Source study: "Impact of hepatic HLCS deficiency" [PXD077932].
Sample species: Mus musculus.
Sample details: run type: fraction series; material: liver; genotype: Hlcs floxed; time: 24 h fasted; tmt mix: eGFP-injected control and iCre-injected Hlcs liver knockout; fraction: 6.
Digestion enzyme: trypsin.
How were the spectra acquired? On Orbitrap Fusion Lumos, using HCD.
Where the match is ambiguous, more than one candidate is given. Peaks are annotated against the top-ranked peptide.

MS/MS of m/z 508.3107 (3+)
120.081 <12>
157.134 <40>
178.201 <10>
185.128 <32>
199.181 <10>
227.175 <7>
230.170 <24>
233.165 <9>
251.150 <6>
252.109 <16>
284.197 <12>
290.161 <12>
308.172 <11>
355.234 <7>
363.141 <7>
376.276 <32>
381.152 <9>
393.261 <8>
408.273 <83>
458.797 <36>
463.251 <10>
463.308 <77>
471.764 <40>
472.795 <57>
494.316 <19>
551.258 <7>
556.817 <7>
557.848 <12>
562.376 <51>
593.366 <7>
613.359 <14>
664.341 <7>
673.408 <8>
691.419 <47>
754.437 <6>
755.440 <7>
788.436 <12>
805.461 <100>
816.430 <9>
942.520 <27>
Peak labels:
  376.28 y1
  463.31 y2
  562.38 y3
  691.42 y4
  805.46 y5
  942.52 y6
  471.76 y6^2
  556.82 y8^2
  613.36 y9^2
  185.13 b2
  673.41 y4-H2O
  788.44 y5-NH3
  463.25 y6-NH3^2
  157.13 a2
  199.18 IL-CO internal
  227.18 IL internal
  251.15 IH internal
  252.11 HN internal
  284.20 ILG internal
  308.17 GIH internal
  355.23 AILG internal
  363.14 HNE-H2O internal
  381.15 HNE internal
  230.17 intact tag
Candidate: LAILGIHNEVSK[+229.1629]
Assignment confidence: 99%
Modifications: a TMT 6/10/11-plex tag on K12 | Monoisotopic mass: 1521.9082 Da | Precursor error: +1.4 ppm | Order not fixed by the main ion series: L1-A2, G5-I6